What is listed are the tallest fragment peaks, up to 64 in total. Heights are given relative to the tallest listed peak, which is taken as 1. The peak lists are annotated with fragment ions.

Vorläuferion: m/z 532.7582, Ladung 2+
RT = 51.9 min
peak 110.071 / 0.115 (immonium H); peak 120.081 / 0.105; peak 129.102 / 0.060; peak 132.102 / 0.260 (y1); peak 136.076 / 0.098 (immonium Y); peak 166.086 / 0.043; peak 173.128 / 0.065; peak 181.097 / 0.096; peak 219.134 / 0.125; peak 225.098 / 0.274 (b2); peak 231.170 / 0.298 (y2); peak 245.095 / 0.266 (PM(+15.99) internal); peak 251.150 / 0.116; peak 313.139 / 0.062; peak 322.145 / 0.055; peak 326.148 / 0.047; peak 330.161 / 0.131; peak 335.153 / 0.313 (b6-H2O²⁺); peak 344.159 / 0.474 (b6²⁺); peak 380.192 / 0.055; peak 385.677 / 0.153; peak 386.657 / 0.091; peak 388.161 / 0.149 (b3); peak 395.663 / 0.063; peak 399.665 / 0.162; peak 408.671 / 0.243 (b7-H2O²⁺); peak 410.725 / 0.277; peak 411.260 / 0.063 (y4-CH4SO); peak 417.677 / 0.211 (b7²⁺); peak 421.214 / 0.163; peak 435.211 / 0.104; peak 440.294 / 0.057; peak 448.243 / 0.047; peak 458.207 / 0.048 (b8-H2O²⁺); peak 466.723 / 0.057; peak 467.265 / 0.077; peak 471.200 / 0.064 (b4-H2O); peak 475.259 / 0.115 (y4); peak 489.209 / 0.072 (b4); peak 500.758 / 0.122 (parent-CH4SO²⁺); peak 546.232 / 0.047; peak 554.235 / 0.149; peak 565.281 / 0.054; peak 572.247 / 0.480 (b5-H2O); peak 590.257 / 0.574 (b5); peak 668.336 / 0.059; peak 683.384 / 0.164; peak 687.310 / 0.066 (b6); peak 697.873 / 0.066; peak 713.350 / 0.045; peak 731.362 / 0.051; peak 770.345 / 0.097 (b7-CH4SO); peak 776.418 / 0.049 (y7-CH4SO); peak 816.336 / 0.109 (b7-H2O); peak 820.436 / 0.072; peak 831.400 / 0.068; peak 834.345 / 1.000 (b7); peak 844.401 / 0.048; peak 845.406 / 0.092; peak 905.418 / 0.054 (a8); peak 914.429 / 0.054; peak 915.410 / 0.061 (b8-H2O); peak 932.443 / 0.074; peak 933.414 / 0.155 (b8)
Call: SHYTTPM(+15.99)VL (high)
Modifications: oxidation on M7; Molecular formula: C47H73N11O15S; Precursor mass error: +1.0 ppm; Cleavages seen: 7 of 8; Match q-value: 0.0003; Source protein: Large proline-rich protein BAG6 (BAG6, P46379); Species: Homo sapiens; Neutral mass: 1063.502 Da; Order not fixed by the main ion series: S1-H2

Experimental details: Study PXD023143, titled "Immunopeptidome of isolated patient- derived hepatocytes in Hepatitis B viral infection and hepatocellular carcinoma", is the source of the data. Sample origin: Homo sapiens. Conditions of this sample: extract: HLA-I bound peptides (immunoprecipitation). The analysis was done without digesting the sample with a protease. Peptides were fragmented with HCD and the spectra were recorded on Orbitrap Fusion Lumos.